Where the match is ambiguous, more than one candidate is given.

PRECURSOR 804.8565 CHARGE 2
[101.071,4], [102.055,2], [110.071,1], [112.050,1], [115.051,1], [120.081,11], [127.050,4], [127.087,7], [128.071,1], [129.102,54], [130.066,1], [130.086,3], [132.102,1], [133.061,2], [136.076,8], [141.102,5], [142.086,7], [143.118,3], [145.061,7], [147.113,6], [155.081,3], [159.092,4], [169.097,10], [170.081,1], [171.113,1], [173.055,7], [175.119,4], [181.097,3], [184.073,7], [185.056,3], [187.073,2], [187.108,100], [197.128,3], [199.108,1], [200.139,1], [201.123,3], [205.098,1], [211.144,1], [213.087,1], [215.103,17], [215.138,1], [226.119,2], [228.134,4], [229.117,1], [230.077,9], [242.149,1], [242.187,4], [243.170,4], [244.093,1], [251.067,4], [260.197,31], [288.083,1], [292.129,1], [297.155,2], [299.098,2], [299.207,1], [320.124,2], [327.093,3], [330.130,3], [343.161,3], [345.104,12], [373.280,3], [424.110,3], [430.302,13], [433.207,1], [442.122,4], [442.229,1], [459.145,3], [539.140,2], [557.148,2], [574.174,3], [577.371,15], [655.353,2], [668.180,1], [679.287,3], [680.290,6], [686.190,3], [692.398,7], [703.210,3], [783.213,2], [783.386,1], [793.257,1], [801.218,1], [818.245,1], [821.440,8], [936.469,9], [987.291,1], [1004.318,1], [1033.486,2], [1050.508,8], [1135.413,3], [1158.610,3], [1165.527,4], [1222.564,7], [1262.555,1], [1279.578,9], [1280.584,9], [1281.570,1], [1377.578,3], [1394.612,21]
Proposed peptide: DVDGGDNDEDFGLKL, confident
Modified residues: none
Monoisotopic mass: 1607.6951 Da
Error: +2.1 ppm
Explained intensity: 59%
Cleavages seen: 13 of 14
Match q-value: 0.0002
Taxon: Chlorella vulgaris
Measured neutral mass: 1607.698 Da
Explained peaks:
m/z 132.102: y1
m/z 260.197: y2
m/z 373.280: y3
m/z 430.302: y4
m/z 577.371: y5
m/z 692.398: y6
m/z 821.440: y7
m/z 936.469: y8
m/z 1050.508: y9
m/z 1165.527: y10
m/z 1222.564: y11
m/z 1279.578: y12
m/z 1394.612: y13
m/z 215.103: b2
m/z 330.130: b3
m/z 242.187: y2-H2O
m/z 243.170: y2-NH3
m/z 1033.486: y9-NH3
m/z 1262.555: y12-NH3
m/z 1377.578: y13-NH3
m/z 187.108: a2
m/z 115.051: int. GG
m/z 143.118: int. GL-CO
m/z 145.061: int. DG-CO
m/z 171.113: int. GL
m/z 173.055: int. DG
m/z 205.098: int. FG
m/z 230.077: int. DN
m/z 299.207: int. GLK
m/z 320.124: int. DFG
m/z 345.104: int. DND
m/z 433.207: int. DFGL
m/z 102.055: immonium E
m/z 120.081: immonium F
m/z 1280.584: y12 iso1

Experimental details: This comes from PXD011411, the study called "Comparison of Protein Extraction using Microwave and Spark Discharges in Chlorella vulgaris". The material is from Chlorella vulgaris. Conditions of this sample: material: whole cells; treatment: spark discharge; extract: pellet; time: directly processed. Digest: trypsin. Instrument: Q Exactive; fragmentation: HCD.